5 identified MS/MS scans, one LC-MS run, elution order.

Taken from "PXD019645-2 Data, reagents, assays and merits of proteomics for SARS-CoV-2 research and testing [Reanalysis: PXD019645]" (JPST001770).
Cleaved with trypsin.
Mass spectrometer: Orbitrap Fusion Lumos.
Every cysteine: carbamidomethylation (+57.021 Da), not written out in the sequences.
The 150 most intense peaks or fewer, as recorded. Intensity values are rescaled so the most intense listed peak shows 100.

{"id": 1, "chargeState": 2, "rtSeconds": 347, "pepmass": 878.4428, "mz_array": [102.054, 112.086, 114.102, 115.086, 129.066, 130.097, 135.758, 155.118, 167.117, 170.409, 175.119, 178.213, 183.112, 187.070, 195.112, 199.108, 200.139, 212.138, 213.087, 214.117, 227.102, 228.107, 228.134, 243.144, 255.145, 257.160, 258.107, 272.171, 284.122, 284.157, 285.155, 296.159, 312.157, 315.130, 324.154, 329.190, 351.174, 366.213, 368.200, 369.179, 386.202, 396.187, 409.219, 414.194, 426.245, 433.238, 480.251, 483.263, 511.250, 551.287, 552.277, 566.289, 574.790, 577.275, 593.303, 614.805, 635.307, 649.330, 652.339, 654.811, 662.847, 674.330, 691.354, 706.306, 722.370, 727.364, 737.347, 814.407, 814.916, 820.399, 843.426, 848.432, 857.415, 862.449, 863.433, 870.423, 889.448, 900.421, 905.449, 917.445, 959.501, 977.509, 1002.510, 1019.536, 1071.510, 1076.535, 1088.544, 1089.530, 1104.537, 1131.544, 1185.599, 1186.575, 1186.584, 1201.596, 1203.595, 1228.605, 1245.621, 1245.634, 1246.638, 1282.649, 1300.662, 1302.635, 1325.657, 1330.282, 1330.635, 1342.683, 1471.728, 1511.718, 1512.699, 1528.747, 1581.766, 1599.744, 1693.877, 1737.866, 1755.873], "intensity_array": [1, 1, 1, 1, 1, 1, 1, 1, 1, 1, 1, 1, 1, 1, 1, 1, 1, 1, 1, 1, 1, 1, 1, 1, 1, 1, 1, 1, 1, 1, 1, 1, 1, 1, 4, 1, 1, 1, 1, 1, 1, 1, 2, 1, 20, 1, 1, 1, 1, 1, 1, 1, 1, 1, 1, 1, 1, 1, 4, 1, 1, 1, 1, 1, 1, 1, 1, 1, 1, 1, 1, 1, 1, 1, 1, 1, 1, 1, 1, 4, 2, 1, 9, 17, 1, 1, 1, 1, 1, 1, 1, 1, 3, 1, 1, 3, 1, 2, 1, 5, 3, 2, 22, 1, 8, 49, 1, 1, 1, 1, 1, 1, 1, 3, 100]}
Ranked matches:
1. AGVGEPPEPGGRPEPGPR	90%
Modified residues: none | Error: +0.6 ppm | Intensity explained: 86% | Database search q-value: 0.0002 | Neutral mass: 1754.871 Da
Fragment matches: immonium E (102.054), immonium R-NH3 (112.086), b2 (129.066), int(PP-CO) (167.117), y1 (175.119), int(GE) (187.070), int(PP) (195.112), int(EP-CO) (199.108), a3 (200.139), int(GVG) (214.117), int(EP) (227.102), int(EP) isotope (228.107), b3 (228.134), y2-NH3 (255.145), a4 (257.160), y2 (272.171), int(GEP) (284.122), b4 (285.155), int(EPP) (324.154), y3 (329.190), a5 (386.202), b5-H2O (396.187), y4-NH3 (409.219), b5 (414.194), y4 (426.245), b6 (511.250), y11++ (574.790), y12-NH3++ (614.805), y6-NH3 (635.307), y6 (652.339), y13-H2O++ (662.847), y14-H2O++ (727.364), b8 (737.347), y16++ (814.407), y8-NH3 (848.432), y9-NH3 (905.449), y10-NH3 (1002.510), y10 (1019.536), b12 (1104.537), y11-NH3 (1131.544), b13 (1201.596), y12-NH3 (1228.605), y12 (1245.634), y12 isotope (1246.638), a14 (1302.635), y13-NH3 (1325.657), b14 (1330.635), y13 (1342.683), y14 (1471.728), y15-NH3 (1511.718), y15 (1528.747), b17 (1581.766), prec (1755.873)

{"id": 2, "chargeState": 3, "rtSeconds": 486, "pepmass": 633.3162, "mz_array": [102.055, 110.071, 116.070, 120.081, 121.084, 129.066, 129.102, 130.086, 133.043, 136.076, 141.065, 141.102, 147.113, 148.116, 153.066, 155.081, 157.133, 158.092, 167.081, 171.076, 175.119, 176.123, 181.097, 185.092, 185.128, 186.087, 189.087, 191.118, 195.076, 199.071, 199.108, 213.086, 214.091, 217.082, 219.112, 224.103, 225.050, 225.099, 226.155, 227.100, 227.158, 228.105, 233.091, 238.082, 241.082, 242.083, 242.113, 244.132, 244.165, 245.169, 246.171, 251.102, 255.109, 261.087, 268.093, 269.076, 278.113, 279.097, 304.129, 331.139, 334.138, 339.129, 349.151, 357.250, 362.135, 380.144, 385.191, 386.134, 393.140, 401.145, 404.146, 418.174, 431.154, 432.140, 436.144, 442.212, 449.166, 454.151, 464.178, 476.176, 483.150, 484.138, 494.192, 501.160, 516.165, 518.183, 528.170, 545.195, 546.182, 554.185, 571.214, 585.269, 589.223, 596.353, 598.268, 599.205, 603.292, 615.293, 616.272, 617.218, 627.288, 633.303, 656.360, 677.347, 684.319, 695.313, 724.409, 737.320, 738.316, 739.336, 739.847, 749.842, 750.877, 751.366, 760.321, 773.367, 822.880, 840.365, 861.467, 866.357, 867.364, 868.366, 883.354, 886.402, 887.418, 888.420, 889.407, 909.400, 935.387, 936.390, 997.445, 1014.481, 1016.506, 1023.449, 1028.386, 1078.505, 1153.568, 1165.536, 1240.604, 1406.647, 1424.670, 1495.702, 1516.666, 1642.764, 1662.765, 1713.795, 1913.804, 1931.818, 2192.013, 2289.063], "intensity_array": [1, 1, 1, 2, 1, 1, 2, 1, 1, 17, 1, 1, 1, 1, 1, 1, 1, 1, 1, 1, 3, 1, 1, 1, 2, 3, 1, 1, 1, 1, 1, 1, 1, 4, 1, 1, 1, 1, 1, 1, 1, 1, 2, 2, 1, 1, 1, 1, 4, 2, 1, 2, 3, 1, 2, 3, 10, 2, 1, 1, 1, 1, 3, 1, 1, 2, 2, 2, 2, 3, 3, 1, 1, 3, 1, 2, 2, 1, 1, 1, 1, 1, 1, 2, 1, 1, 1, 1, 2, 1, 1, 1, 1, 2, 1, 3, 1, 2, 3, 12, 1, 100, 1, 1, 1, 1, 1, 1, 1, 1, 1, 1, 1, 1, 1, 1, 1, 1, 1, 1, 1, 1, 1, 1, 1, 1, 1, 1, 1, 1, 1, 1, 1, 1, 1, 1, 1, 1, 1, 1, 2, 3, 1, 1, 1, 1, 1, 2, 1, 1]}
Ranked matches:
1. LAAFAGTTSGCHQGPGPLR	90%
Modified residues: only the fixed ones | Error: +0.2 ppm | Intensity explained: 9% | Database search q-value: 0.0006 | Neutral mass: 1896.927 Da
Fragment matches: immonium H (110.071), immonium F (120.081), immonium F isotope (121.084), immonium C(cam) (133.043), a2 (157.133), y1-NH3 (158.092), y1 (175.119), y1 isotope (176.123), b2 (185.128), y6 (596.353), y13++ (684.319), y7 (724.409), y15-NH3++ (739.847), y8 (861.467), y10 (1078.505), y11 (1165.536), y14-H2O (1406.647), y14 (1424.670), y15 (1495.702), y16 (1642.764), y17 (1713.795)

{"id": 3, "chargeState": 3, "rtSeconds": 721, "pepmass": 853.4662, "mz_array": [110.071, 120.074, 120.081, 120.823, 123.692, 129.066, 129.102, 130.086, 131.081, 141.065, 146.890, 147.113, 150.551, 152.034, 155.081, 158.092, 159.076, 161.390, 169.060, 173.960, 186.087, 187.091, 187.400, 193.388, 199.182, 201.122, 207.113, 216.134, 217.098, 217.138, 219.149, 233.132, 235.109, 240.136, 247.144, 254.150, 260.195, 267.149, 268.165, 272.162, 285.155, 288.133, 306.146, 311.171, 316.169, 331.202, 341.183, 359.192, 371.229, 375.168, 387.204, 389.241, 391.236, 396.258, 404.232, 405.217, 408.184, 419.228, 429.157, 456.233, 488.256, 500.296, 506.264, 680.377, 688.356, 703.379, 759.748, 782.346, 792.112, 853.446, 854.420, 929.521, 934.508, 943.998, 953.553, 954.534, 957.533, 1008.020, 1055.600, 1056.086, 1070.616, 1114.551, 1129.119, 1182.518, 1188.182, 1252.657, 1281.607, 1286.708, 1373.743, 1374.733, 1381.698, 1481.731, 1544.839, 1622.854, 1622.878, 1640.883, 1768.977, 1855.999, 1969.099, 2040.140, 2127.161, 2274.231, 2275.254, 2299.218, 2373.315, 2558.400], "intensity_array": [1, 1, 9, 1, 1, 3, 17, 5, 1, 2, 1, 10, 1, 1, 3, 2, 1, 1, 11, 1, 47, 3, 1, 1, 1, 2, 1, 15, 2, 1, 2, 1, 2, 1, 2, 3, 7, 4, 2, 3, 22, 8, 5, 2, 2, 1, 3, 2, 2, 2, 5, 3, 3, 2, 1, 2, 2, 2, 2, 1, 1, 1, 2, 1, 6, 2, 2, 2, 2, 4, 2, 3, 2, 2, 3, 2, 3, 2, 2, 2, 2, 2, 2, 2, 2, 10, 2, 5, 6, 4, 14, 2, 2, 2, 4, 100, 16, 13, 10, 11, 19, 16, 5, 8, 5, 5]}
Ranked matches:
1. GQVFSALSKPGISSELLRPSDEIK	99%
Modified residues: none | Error: +0.6 ppm | Intensity explained: 77% | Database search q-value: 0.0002 | Neutral mass: 2557.377 Da
Fragment matches: immonium F (120.081), y1-H2O (129.102), y1-NH3 (130.086), int(SA-CO) (131.081), int(SA-H2O) (141.065), y1 (147.113), int(PG) (155.081), a2 (158.092), int(SA) (159.076), b2-NH3 (169.060), b2 (186.087), b2 isotope (187.091), int(LS) (201.122), int(FS-CO) (207.113), int(SK) (216.134), int(FS-H2O) (217.098), int(SK) isotope (217.138), int(VF-CO) (219.149), int(FS) (235.109), int(VF) (247.144), int(SAL-H2O) (254.150), y2 (260.195), b3-H2O (267.149), int(PGI) (268.165), int(SAL) (272.162), b3 (285.155), int(FSA-H2O) (288.133), int(FSA) (306.146), int(SALS) (359.192), y3-H2O (371.229), y3 (389.241), int(KPGI) (396.258), int(FSAL) (419.228), b14++ (680.377), y6 (688.356), b7 (703.379), y8 (957.533), y9 (1070.616), y21-NH3++ (1129.119), y11 (1286.708), y12 (1373.743), y15-H2O (1622.878), y15 (1640.883), y16 (1768.977), y17 (1855.999), y18 (1969.099), y19 (2040.140), y20 (2127.161), y21 (2274.231), b22 (2299.218), y22 (2373.315)

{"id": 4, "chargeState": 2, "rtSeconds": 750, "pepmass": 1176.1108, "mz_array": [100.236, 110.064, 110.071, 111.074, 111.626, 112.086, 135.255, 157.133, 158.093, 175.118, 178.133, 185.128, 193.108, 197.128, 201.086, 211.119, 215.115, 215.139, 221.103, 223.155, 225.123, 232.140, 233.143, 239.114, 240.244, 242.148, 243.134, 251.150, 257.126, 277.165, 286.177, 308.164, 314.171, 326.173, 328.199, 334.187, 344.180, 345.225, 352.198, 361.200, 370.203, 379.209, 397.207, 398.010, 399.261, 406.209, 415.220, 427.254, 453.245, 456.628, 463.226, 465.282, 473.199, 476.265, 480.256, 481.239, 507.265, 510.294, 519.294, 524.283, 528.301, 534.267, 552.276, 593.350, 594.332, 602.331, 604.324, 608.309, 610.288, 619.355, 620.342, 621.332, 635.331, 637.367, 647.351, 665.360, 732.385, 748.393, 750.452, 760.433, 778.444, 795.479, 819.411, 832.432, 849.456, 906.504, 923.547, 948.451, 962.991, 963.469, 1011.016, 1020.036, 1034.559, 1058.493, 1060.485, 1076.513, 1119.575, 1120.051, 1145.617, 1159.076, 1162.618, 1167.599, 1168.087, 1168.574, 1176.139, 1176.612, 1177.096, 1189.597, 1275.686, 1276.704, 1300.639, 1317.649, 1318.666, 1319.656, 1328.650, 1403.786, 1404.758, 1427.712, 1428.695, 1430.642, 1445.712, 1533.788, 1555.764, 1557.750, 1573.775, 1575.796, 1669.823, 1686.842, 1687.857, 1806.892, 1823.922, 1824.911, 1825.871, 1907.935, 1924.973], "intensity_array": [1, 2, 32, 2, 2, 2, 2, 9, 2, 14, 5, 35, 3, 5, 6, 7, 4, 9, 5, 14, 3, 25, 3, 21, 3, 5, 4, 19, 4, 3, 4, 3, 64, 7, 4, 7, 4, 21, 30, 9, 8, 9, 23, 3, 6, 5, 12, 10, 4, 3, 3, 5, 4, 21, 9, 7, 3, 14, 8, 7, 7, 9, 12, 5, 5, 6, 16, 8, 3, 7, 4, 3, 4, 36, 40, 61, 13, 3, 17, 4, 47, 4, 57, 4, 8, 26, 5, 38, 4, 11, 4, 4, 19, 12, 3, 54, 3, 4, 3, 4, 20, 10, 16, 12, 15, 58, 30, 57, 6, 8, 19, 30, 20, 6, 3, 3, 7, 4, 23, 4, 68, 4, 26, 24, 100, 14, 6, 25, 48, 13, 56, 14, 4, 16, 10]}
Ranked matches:
1. IAEITHLQQQLQESQQMLGR	99%
Modified residues: none | Error: +0.3 ppm | Intensity explained: 77% | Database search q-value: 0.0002 | Neutral mass: 2350.207 Da
Fragment matches: immonium H (110.071), immonium H isotope (111.074), immonium R-NH3 (112.086), a2 (157.133), y1-NH3 (158.093), y1 (175.118), b2 (185.128), int(IT-H2O) (197.128), int(AE) (201.086), int(TH-CO) (211.119), y2-NH3 (215.115), int(IT) (215.139), int(TH-H2O) (221.103), int(HL-CO) (223.155), int(EI-H2O) (225.123), y2 (232.140), y2 isotope (233.143), int(TH) (239.114), int(LQ) (242.148), int(EI) (243.134), int(HL) (251.150), int(QQ) (257.126), a3 (286.177), b3 (314.171), int(EIT-H2O) (326.173), y3-NH3 (328.199), int(ITH-H2O) (334.187), int(EIT) (344.180), y3 (345.225), int(ITH) (352.198), int(HLQ) (379.209), a4 (399.261), int(AEIT) (415.220), b4 (427.254), int(ITHL) (465.282), int(QESQ) (473.199), y4 (476.265), int(THLQ) (480.256), int(EITH) (481.239), int(HLQQ) (507.265), b5-H2O (510.294), b5 (528.301), y5 (604.324), a6 (637.367), b6-H2O (647.351), b6 (665.360), y6 (732.385), a7 (750.452), b7-H2O (760.433), b7 (778.444), y7 (819.411), b8 (906.504), y8 (948.451), y16++ (962.991), y17-NH3++ (1011.016), b9 (1034.559), y9-H2O (1058.493), y9 (1076.513), y19++ (1119.575), b10 (1162.618), prec-NH3++ (1167.599), y10 (1189.597), y11-NH3 (1300.639), y11 (1317.649), y12-H2O (1427.712), y12-NH3 (1428.695), y12 (1445.712), y13-H2O (1555.764), y13 (1573.775), y14-NH3 (1669.823), y14 (1686.842), y14 isotope (1687.857), y15-NH3 (1806.892), y15 (1823.922), y15 isotope (1824.911), y16-NH3 (1907.935), y16 (1924.973)

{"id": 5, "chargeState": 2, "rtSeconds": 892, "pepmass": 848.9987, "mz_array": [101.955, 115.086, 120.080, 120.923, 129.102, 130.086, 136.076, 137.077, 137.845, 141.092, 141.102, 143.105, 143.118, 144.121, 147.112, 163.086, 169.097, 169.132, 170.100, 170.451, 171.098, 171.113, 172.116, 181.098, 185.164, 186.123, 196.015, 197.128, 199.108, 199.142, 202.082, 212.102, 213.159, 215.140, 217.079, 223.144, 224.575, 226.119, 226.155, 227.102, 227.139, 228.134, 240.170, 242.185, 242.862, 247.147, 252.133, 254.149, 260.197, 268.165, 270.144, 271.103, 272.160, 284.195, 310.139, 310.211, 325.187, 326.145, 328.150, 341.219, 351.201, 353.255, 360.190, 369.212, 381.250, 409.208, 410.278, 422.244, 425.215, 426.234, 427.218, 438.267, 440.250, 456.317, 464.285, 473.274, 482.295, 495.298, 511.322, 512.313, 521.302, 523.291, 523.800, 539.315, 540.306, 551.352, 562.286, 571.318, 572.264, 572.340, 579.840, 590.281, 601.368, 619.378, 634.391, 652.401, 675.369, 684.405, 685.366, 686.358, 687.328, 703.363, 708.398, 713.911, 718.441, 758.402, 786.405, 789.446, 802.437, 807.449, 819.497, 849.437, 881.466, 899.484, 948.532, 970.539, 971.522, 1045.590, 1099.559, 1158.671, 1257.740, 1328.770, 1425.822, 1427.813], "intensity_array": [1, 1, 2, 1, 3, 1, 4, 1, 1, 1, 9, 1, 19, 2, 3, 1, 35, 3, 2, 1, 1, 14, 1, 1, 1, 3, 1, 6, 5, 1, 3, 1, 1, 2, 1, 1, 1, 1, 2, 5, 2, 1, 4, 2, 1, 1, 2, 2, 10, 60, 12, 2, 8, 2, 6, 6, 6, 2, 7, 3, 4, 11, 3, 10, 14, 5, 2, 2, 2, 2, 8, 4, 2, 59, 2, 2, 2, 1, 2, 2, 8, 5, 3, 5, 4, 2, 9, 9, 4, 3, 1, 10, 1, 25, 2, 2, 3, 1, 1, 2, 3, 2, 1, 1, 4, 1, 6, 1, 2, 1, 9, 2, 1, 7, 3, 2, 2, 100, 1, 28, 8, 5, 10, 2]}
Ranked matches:
1. GITPAVLPETVYPVIK	99%
Modified residues: none | Error: +1.0 ppm | Intensity explained: 81% | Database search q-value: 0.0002 | Neutral mass: 1695.983 Da
Fragment matches: y1-H2O (129.102), y1-NH3 (130.086), immonium Y (136.076), immonium Y isotope (137.077), int(PA-CO) (141.102), a2 (143.118), a2 isotope (144.121), y1 (147.112), int(PA) (169.097), int(PV-CO) (169.132), int(PA) isotope (170.100), b2 (171.113), b2 isotope (172.116), int(TP-H2O) (181.098), int(VL-CO) (185.164), int(PV) (197.128), int(TP) (199.108), int(VL) (213.159), int(IT) (215.140), int(PE) (227.102), y2-H2O (242.185), int(TPA-H2O) (252.133), b3-H2O (254.149), y2 (260.197), int(PAV) (268.165), int(TPA) (270.144), b3 (272.160), int(AVL) (284.195), int(PET-H2O) (310.139), int(VLP) (310.211), int(PET) (328.150), a4 (341.219), b4-H2O (351.201), int(VYP) (360.190), b4 (369.212), int(PAVL) (381.250), b5-H2O (422.244), int(PETV) (427.218), b5 (440.250), y4 (456.317), int(YPVI) (473.274), a6 (511.322), b6-H2O (521.302), y9++ (523.291), b6 (539.315), y10-NH3++ (571.318), y10++ (579.840), int(PETVY) (590.281), y5 (619.378), b7-H2O (634.391), b7 (652.401), int(PETVYP) (687.328), y6 (718.441), y7 (819.497), y8 (948.532), y9 (1045.590), y10 (1158.671), y11 (1257.740), y12 (1328.770), y13 (1425.822)